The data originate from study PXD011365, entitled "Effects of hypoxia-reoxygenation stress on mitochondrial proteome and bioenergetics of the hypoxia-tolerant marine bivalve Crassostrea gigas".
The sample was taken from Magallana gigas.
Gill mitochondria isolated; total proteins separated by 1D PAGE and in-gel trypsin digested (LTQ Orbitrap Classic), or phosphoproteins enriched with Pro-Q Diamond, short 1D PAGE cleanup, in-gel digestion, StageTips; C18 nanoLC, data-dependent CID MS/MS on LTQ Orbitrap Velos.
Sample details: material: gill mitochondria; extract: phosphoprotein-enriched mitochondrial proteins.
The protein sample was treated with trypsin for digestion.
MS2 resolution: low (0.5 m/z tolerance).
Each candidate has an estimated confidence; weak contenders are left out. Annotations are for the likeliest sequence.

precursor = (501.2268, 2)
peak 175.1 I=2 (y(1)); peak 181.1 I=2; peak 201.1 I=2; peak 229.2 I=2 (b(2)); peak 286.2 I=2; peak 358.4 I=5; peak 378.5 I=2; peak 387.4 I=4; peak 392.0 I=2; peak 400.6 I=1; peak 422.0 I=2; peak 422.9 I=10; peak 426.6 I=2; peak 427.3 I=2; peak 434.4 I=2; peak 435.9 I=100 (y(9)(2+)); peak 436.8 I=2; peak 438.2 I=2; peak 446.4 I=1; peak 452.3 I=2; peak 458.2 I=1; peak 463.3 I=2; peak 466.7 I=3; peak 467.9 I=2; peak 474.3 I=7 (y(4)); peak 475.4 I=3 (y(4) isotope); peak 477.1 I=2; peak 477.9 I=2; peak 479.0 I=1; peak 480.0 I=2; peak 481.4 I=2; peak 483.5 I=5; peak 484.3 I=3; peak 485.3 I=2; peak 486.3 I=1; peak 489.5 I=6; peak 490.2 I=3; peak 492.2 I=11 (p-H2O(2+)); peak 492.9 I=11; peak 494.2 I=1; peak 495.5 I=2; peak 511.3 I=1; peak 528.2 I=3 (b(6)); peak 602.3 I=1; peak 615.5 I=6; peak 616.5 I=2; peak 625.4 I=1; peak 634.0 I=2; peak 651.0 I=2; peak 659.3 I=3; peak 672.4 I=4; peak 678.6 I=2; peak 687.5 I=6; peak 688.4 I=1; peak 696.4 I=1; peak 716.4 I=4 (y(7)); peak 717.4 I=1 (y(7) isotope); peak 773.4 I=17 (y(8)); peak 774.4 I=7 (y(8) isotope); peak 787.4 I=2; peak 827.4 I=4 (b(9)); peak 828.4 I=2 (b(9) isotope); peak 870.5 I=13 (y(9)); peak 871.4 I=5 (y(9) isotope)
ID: MPGGGQSPDR
Reliability: very strong
Calculated monoisotopic mass: 1000.4396 Da
Precursor mass error: -0.6 ppm
Matched intensity: 58%
Bond coverage: 5 of 9
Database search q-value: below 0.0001
Protein: GOLD domain-containing protein (CGI_10015076, K1QBY6)
Position in protein: 77-86
Organism: Magallana gigas
Neutral mass: 1000.439 Da
Order not fixed by the main ion series: G4-Q6, S7-D9